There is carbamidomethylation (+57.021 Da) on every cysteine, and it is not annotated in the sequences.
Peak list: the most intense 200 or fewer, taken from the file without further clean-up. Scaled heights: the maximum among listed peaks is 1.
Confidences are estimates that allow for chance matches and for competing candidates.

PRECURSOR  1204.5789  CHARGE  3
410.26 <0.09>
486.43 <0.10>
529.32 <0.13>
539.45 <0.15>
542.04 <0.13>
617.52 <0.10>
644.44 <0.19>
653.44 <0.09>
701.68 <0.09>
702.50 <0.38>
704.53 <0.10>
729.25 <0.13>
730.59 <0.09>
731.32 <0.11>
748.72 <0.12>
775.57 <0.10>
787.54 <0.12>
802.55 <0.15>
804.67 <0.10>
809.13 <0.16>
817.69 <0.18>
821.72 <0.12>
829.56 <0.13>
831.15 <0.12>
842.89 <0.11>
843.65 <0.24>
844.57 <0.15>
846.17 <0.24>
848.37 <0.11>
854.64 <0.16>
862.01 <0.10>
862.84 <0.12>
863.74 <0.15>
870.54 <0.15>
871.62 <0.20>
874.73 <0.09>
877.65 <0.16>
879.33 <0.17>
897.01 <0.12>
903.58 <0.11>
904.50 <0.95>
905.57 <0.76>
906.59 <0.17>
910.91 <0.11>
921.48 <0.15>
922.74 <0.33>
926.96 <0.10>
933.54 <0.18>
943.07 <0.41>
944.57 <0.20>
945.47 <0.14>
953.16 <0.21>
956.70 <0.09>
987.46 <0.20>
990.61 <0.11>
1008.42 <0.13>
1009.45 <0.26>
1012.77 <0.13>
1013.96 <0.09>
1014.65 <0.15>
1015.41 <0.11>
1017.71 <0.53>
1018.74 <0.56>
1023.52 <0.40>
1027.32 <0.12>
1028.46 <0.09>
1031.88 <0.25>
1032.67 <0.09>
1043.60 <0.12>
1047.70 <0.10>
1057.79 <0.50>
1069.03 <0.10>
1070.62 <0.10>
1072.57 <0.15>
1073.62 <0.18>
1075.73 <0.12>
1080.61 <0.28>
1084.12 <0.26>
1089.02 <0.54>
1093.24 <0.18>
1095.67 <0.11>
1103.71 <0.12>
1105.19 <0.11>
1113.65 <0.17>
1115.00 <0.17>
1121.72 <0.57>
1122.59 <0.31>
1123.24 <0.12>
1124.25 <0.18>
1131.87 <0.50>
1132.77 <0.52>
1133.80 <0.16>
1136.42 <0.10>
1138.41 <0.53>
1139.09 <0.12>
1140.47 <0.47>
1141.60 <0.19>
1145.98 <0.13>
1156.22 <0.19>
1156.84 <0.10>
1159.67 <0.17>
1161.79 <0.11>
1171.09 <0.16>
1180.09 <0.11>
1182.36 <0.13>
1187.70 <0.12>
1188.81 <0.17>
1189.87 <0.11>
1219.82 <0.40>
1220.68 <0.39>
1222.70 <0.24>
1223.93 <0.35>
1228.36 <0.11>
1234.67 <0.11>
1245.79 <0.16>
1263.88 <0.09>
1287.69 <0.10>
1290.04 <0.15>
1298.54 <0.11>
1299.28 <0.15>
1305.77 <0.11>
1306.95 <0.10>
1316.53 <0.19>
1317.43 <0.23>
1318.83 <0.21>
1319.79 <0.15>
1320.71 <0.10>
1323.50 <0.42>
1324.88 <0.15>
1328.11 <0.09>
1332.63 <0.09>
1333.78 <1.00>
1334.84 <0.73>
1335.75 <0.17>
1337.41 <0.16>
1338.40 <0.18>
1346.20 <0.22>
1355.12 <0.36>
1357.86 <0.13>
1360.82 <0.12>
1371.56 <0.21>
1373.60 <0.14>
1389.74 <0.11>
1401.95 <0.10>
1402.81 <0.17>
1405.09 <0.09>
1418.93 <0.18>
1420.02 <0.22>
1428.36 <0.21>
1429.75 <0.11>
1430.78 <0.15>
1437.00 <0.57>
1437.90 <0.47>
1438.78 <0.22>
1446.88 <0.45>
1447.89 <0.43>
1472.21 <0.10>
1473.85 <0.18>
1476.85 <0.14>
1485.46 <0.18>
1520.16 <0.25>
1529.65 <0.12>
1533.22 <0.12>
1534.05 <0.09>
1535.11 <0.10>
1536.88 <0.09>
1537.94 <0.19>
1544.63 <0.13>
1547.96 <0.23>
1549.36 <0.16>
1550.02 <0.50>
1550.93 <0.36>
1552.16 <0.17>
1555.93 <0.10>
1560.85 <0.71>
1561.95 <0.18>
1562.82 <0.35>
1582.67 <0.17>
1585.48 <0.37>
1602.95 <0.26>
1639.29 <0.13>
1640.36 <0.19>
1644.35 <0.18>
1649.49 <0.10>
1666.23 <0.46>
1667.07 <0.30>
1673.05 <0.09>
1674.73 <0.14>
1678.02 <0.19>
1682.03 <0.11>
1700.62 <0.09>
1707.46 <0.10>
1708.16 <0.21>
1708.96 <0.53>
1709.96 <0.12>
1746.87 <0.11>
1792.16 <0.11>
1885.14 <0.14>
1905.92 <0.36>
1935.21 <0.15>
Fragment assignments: 539.45 y(4), 702.50 y(5), 817.69 y(6), 904.50 y(7), 1017.71 y(8), 1132.77 y(9), 1219.82 y(10), 1333.78 y(11), 1446.88 y(12), 1560.85 y(13), 1708.16 y(14), 1935.21 y(16), 1089.02 y(18)^2, 529.32 b(4), 644.44 b(5), 921.48 b(7), 1121.72 b(9), 1222.70 b(10), 1437.00 b(12), 1550.02 b(13), 1678.02 b(14), 1792.16 b(15), 953.16 b(16)^2, 1140.47 b(19)^2, 1298.54 b(22)^2, 1355.12 b(23)^2, 1666.23 b(28)^2, 903.58 b(7)-H2O, 1103.71 b(9)-H2O, 1122.59 b(9) iso1, 1133.80 y(9) iso1, 1334.84 y(11) iso1, 1437.90 b(12) iso1, 1447.89 y(12) iso1, 1550.93 b(13) iso1, 1561.95 y(13) iso1
Best hit: NK(+8)YDDNYSLTTLIQNLFNLNSDISDYEQPR(+10)
Match probability: 99%
PTMs: a heavy SILAC label on K2 and a heavy SILAC label on R30 | Formula: C145[13C]12H237N35[15N]6O56 | Theoretical neutral mass: 3610.7183 Da | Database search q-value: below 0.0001 | Source protein: N-acetylmuramoyl-L-alanine amidase domain protein (NWMN_2543, A0A0H3KJ61) | Residues: 111-140 | Measured neutral mass: 3610.715 Da | Order not fixed by the main ion series: N1-D4, N6-Y7, S8-L9, T11-L12, E27-Q28, P29-R30

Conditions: This one is from Staphylococcus aureus subsp. aureus str. Newman. The protease used was trypsin. The peptide ions were fragmented by CID. Fragment m/z values are accurate only to about 0.5.